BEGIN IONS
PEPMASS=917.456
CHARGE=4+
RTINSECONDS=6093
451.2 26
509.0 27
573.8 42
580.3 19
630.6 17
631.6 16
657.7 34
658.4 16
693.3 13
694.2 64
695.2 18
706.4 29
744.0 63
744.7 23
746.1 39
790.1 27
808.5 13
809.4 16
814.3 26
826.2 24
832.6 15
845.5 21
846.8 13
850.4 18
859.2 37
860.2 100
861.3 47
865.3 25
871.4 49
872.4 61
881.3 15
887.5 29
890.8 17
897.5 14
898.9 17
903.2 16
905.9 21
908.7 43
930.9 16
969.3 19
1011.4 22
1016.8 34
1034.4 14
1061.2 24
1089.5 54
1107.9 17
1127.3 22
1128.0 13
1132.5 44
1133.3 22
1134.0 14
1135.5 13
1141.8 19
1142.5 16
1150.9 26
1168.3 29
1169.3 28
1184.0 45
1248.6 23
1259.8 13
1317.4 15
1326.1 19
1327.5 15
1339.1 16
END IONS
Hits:
* [+304.2071]-INSSPNVNTTASGVEDLNIIQVTIPDDDNER with a sodium ion in place of a proton (+21.982 Da); the site is not settled 40%
* something else 60%
Peak identities:
| m/z | ion |
|---|---|
| 860.2 | y7 |
| 1089.5 | y19^2 |
| 861.3 | y7 iso1 |
| 1184.0 | b20^2 |
| 1132.5 | y20^2 |
| 1016.8 | b7 |
| 1168.3 | y21^2 |
| 706.4 | b4 |
| 1011.4 | y17^2 |
| 1127.3 | b19^2 |
| 1326.1 | y24^2 |

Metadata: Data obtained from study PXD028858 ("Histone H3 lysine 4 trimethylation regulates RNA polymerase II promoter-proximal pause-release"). Taxon: Mus musculus. The sample: strain: E14 embryonic stem cells, DPY30-mAID; material: cells; extract: immunoprecipitate; mixed conditions: vehicle (DMSO) 0 h and auxin 8 h; anti-RNA polymerase II and IgG control pull-downs. Enzyme: trypsin. Mass spectrometer Orbitrap Fusion Lumos, fragmentation CID. Fragment tolerance: 0.5 m/z.